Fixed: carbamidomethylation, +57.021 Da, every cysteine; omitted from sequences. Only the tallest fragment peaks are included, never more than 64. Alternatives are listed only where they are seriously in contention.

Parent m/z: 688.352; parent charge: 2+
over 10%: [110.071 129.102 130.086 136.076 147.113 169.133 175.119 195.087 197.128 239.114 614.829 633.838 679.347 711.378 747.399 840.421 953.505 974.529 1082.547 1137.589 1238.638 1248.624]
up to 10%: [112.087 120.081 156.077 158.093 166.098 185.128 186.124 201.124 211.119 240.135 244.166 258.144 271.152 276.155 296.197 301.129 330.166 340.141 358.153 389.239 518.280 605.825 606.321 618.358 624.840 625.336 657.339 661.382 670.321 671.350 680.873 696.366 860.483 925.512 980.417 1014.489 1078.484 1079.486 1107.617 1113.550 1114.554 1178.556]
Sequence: HTYNLETTQIR
P(correct): 0.99
Molecular formula: C59H94N18O20 | Matched intensity: 34%
Fragment matches: 175.12 -> y1, 618.36 -> y5, 747.40 -> y6, 860.48 -> y7, 974.53 -> y8, 1137.59 -> y9, 1238.64 -> y10, 239.11 -> b2, 158.09 -> y1-17, 211.12 -> a2, 679.35 -> prec-18(2+), 110.07 -> H immonium, 112.09 -> R-17 immonium, 136.08 -> Y immonium

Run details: Proteins were digested with trypsin. Fragmentation was carried out by HCD, with Orbitrap Exploris 480 as the instrument.